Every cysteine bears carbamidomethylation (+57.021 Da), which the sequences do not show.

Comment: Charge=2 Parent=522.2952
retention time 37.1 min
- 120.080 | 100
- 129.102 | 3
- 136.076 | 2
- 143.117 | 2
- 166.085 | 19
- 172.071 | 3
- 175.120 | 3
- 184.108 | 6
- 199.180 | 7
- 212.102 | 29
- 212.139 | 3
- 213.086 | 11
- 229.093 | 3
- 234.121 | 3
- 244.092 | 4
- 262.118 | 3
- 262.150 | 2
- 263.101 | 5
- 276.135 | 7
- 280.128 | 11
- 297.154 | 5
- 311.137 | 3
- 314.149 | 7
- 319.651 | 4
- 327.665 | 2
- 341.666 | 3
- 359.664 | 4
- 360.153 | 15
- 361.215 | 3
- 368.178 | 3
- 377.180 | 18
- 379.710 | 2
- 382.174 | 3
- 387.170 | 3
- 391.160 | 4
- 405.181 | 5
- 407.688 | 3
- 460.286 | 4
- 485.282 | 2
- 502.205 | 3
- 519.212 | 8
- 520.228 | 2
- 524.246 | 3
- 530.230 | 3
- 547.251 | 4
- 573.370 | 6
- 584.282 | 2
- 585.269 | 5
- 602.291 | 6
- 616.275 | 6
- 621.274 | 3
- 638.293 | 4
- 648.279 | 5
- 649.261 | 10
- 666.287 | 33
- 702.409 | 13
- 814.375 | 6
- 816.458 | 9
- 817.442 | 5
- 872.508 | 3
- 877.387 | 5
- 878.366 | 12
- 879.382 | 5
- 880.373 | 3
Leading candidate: GNGLELVVSR [90%]
PTMs: none | Formula: C44H78N14O15 | Mass error: -1.2 ppm | Intensity explained: 8% | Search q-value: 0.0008 | Measured neutral mass: 1042.576 Da
Fragment annotation: 175.120: y1, 262.150: y2, 361.215: y3, 460.286: y4, 573.370: y5, 702.409: y6, 872.508: y8, 172.071: b2, 229.093: b3

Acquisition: Taxon: Caenorhabditis elegans. Sample conditions: material: embryos; treatment: heat stress (26 °C); extract: GFP-Trap immunoprecipitation. Peptides were produced with trypsin as the protease. Recorded with HCD fragmentation (instrument: Orbitrap Exploris 480).